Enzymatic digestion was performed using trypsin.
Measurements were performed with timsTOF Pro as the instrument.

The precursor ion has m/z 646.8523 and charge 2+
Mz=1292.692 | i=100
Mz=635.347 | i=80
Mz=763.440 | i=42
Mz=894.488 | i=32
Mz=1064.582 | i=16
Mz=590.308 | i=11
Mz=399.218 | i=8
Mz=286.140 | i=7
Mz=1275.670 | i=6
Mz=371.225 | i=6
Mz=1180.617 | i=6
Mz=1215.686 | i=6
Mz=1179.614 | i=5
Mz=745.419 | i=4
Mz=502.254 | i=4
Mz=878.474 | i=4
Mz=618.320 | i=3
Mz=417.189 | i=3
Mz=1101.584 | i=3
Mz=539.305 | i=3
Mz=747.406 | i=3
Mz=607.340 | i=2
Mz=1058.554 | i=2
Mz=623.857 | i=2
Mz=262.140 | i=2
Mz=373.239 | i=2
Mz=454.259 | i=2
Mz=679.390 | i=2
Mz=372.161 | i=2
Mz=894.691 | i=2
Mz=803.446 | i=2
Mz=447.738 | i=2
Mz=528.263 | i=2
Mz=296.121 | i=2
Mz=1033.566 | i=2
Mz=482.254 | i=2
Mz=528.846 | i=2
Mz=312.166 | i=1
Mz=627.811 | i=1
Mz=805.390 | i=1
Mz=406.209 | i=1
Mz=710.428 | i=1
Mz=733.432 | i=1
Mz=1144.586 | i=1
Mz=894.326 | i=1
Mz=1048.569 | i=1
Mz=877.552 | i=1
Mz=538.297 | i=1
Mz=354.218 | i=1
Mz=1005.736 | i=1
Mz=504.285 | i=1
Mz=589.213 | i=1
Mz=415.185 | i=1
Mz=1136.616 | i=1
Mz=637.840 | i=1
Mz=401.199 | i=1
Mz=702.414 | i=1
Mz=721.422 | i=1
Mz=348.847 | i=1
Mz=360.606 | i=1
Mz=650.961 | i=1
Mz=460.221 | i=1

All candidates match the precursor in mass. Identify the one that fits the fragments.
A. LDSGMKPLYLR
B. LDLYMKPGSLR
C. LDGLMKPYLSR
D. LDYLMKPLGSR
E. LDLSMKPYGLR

Option C. Totals of matched b and y ions: 3 for A, 3 for B, 11 for C, 3 for D and 4 for E.

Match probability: 99%
Labelled peaks: 538.297 is y4; 635.347 is y5; 763.440 is y6; 894.488 is y7; 447.738 is y7++; 504.285 is y8++; 1064.582 is y9; 1179.614 is y10; 590.308 is y10++; 286.140 is b3; 399.218 is b4; 618.320 is y5-NH3; 745.419 is y6-H2O; 371.225 is a4; 637.840 is precursor-H2O++; 1292.692 is precursor; 1180.617 is y10 iso1